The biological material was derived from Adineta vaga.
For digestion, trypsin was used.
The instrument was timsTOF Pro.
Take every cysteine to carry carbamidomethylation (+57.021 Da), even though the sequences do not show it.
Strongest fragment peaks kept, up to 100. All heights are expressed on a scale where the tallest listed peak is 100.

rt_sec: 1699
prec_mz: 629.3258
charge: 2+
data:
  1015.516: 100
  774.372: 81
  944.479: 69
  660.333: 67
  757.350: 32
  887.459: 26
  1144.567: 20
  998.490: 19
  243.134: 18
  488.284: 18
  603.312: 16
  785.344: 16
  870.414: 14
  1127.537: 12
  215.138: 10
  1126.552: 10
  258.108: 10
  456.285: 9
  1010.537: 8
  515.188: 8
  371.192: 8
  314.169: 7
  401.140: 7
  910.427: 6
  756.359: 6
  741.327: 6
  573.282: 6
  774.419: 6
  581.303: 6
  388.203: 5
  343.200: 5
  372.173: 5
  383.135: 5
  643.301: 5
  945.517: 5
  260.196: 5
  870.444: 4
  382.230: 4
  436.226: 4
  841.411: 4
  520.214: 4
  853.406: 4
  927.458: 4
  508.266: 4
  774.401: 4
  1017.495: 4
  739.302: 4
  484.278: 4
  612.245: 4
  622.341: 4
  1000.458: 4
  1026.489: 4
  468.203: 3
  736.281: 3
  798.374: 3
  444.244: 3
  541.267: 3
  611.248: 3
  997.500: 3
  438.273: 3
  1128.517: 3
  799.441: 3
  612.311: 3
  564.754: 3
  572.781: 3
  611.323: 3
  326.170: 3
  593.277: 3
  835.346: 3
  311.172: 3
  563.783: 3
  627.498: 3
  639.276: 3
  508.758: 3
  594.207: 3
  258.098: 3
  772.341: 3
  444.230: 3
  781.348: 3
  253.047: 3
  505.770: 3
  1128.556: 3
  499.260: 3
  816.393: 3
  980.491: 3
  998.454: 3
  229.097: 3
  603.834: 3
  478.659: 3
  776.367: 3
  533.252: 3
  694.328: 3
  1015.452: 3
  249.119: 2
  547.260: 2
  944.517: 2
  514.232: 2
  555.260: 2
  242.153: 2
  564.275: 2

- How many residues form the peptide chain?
  Peptide length = 12 residues.

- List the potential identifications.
  IEAGLNGDNNLK (99%)

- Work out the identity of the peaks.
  {"y2 +LK": 260.196, "y4 +NN": 488.284, "y5 +D": 603.312, "y6 +G": 660.333, "y7 +N": 774.372, "y8 +L": 887.459, "y8^2": 444.230, "y9 +G": 944.479, "y10 +A": 1015.516, "y10^2": 508.266, "y11 +E": 1144.567, "y11^2": 572.781, "b2 +IE": 243.134, "b3 +A": 314.169, "b4 +G": 371.192, "b5 +L": 484.278, "b10": 998.454, "y6-NH3": 643.301, "y7-H2O": 756.359, "y7-NH3": 757.350, "y8-NH3": 870.444, "y9-NH3": 927.458, "y10-H2O": 997.500, "y10-NH3": 998.490, "y10-H2O^2": 499.260, "y11-H2O": 1126.552, "y11-NH3": 1127.537, "y11-H2O^2": 563.783, "y11-NH3^2": 564.275, "b6-NH3": 581.303, "a2": 215.138, "a4": 343.200, "a5": 456.285, "internal EAG": 258.108, "internal NGDN": 401.140}